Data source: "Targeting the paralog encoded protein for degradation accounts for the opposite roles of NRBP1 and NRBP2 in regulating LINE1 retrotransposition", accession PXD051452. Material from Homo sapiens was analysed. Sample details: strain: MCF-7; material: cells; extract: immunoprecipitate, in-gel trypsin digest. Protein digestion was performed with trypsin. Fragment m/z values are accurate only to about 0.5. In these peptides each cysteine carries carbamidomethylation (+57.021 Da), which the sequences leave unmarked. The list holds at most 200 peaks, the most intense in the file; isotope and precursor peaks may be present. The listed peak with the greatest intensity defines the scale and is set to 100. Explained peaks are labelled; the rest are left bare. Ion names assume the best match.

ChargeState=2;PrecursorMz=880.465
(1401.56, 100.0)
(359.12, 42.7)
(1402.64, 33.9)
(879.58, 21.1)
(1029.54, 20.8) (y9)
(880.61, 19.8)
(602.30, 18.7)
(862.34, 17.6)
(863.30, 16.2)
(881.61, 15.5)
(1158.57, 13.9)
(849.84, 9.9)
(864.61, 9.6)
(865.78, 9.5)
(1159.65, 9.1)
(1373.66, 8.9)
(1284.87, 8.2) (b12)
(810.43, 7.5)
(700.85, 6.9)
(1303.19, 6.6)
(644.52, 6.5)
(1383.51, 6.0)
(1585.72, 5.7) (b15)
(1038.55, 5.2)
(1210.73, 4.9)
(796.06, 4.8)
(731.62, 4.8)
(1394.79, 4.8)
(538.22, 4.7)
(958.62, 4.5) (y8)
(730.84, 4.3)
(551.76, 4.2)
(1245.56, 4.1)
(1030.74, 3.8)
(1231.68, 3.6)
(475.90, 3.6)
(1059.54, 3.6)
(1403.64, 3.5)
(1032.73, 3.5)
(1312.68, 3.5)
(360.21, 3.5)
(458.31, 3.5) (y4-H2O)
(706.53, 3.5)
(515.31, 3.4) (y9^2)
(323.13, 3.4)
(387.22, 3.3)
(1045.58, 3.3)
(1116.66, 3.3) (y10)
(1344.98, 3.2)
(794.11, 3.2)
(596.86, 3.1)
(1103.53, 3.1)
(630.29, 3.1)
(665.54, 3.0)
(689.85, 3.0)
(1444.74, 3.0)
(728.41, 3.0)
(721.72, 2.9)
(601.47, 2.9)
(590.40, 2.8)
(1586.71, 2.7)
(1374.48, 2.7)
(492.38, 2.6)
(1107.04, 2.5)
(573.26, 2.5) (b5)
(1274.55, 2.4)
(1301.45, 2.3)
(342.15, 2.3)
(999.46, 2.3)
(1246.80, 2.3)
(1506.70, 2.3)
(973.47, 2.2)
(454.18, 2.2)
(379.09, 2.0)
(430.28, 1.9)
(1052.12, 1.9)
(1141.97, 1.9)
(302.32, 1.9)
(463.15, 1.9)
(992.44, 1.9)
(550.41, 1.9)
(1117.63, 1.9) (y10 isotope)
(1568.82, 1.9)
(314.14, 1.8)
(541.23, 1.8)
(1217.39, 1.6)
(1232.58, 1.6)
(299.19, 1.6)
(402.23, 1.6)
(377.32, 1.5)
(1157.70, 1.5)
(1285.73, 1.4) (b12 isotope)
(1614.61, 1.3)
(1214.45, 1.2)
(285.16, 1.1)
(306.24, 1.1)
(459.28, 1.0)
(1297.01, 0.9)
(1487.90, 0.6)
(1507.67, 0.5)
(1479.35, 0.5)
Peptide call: [Delta:H(2)C(2)]-M[Oxidation]LASQASAGRRLSDVR
Confidence: fairly high
Mods: an acetaldehyde adduct on the N-terminus and oxidation on M1
Calculated monoisotopic mass: 1758.9159 Da
Share of listed intensity explained: 9%
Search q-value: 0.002
Source protein: Integrator complex subunit 1 (INTS1, Q8N201)
Organism: Homo sapiens
Measured neutral mass: 1758.915 Da
Order not shown by the fragments: M1-Q5, G9-L12, S13-V15